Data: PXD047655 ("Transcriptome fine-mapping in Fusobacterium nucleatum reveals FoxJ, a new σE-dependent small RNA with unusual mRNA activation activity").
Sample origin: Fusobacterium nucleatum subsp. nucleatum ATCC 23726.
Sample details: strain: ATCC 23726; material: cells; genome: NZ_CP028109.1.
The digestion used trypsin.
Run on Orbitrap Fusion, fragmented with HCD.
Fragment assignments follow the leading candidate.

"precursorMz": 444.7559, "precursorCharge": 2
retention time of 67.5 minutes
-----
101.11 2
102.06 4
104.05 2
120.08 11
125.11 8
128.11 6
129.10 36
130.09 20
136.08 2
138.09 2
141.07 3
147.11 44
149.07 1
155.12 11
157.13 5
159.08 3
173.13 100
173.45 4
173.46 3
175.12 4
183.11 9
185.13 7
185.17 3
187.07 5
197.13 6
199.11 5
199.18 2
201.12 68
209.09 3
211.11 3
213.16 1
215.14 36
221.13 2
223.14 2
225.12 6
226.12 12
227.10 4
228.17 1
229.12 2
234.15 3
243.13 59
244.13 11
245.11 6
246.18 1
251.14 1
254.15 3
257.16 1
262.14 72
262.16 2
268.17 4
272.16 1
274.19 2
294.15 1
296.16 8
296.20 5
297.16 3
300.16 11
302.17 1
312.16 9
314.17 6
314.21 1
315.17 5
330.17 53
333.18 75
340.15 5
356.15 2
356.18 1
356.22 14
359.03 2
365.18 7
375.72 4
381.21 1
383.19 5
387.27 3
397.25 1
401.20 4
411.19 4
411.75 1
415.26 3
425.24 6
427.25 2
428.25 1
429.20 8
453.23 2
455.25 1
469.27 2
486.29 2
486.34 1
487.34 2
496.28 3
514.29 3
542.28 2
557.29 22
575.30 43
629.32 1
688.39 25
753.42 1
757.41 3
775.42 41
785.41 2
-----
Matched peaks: 147.11 -> y(1) +K, 262.14 -> y(2) +D, 333.18 -> y(3) +A, 575.30 -> y(5) +EL, 688.39 -> y(6) +I, 775.42 -> y(7) +S, 201.12 -> b(2) +LS, 314.21 -> b(3) +I, 129.10 -> y(1)-H2O, 130.09 -> y(1)-NH3, 244.13 -> y(2)-H2O, 245.11 -> y(2)-NH3, 315.17 -> y(3)-H2O, 428.25 -> y(4)-H2O, 557.29 -> y(5)-H2O, 757.41 -> y(7)-H2O, 183.11 -> b(2)-H2O, 296.20 -> b(3)-H2O, 425.24 -> b(4)-H2O, 173.13 -> a(2), 157.13 -> internal-LA-CO, 159.08 -> internal-AD-CO, 185.13 -> internal-LA, 187.07 -> internal-AD, 215.14 -> internal-IE-CO, 225.12 -> internal-IE-H2O, 243.13 -> internal-IE, 296.16 -> internal-ELA-H2O, 300.16 -> internal-LAD, 312.16 -> internal-SIE-H2O, 314.17 -> internal-ELA, 330.17 -> internal-SIE, 356.22 -> internal-IEL, 427.25 -> internal-IELA, 429.20 -> internal-ELAD, 101.11 -> immonium K, 102.06 -> immonium E
Candidate: LSIELADK
Est. probability: 99%
Chemical formula: C39H69N9O14; Mass error: +1.0 ppm; Matched intensity: 81%; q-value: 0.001; From protein: Phosphoglucomutase/phosphomannomutase, alpha/beta/alpha domain II (pgm, D5RAG9); Position in protein: 304-311; Taxon: Fusobacterium nucleatum; Precursor neutral mass: 887.497 Da